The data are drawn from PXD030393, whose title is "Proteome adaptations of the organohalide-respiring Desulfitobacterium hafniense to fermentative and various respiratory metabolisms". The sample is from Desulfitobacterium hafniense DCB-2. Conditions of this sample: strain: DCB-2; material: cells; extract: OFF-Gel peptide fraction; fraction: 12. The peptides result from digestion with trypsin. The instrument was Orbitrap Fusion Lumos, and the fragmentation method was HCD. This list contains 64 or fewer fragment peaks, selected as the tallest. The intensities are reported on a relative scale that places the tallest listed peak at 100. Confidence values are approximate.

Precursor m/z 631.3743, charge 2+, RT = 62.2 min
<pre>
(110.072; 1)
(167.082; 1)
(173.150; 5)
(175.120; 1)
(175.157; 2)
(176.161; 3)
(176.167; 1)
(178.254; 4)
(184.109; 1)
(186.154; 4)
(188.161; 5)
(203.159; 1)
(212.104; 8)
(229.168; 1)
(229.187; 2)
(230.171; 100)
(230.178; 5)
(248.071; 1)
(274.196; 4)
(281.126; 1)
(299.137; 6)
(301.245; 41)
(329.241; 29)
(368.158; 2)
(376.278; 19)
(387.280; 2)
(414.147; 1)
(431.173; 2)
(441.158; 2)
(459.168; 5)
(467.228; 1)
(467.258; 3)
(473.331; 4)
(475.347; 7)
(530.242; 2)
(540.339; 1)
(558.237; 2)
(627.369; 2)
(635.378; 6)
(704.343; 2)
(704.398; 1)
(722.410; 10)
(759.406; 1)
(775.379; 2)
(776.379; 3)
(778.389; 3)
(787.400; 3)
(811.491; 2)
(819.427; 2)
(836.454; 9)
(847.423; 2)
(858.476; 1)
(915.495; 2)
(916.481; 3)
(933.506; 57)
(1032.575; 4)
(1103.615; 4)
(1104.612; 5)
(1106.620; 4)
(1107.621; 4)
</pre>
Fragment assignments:
  184.109 int. PN-CO
  212.104 int. PN
  230.171 whole tag
  248.071 int. SC(+57.02)
  281.126 int. PNS-H2O
  299.137 int. PNS
  301.245 a1+
  329.241 b1+
  376.278 y1+
  459.168 int. PNSC(+57.02)
  467.258 y6++
  475.347 y2+
  540.339 b3+
  558.237 int. PNSC(+57.02)V
  627.369 b4+
  635.378 y3+
  704.398 y4-H2O+
  722.410 y4+
  759.406 a5+
  787.400 b5+
  819.427 y5-NH3+
  836.454 y5+
  915.495 y6-H2O+
  916.481 y6-NH3+
  933.506 y6+
Sequence: (+229.16)-VPNSC(+57.02)VK(+229.16) [very high, 99%]
PTMs: a TMT 6/10/11-plex tag on the N-terminus, carbamidomethylation on C5 and a TMT 6/10/11-plex tag on K7; Molecular formula: C49[13C]8H98N12[15N]2O15S; Error: +5.9 ppm; Explained intensity: 77%; Bonds covered: 6 of 6; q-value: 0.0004; Source protein: PhoH family protein (Dhaf_3602, B8FQT2); Organism: Desulfitobacterium hafniense; Order not shown by the fragments: none